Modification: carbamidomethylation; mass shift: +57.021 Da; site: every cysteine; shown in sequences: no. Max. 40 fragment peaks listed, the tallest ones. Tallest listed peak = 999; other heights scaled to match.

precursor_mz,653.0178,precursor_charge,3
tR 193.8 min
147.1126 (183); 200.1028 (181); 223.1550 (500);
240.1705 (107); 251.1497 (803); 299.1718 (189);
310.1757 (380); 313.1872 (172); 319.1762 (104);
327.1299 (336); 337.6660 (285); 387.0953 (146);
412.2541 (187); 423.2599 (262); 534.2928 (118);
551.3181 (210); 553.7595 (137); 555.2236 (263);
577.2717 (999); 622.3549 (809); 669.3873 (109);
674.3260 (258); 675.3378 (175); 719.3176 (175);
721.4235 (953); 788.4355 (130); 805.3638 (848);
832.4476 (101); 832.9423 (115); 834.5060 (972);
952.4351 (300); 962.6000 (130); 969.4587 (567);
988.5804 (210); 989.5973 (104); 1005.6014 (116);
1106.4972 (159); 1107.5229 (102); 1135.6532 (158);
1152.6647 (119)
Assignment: HLPNDPMFK(+43.01)LVAQLYK
Certainty: 99%
Modifications: carbamylation on K9; Precursor error: +1.2 ppm; Intensity explained: 83%; Bond coverage: 12 of 15; Species: Homo sapiens; Observed mass: 1956.032 Da; Order not shown by the fragments: H1-L2, P3-D5
Marked peaks: 147.1126 [y1], 200.1028 [int. AQ], 223.1550 [a2], 251.1497 [b2], 299.1718 [int. VAQ], 310.1757 [y2], 313.1872 [int. AQL], 319.1762 [int. FK(+43.01)], 327.1299 [int. PND], 337.6660 [b6(2+)], 412.2541 [int. LVAQ], 423.2599 [y3], 534.2928 [y4-17], 551.3181 [y4], 553.7595 [b9-17(2+)], 555.2236 [int. PNDPM], 577.2717 [b5], 622.3549 [y5], 674.3260 [b6], 721.4235 [y6], 805.3638 [b7], 834.5060 [y7], 952.4351 [b8], 988.5804 [y8-17], 1005.6014 [y8], 1106.4972 [b9-17], 1135.6532 [y9-17]

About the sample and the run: The specimen is from Homo sapiens. Experimental condition: strain: LoVo. The digestion used trypsin. Fragmentation mode: HCD.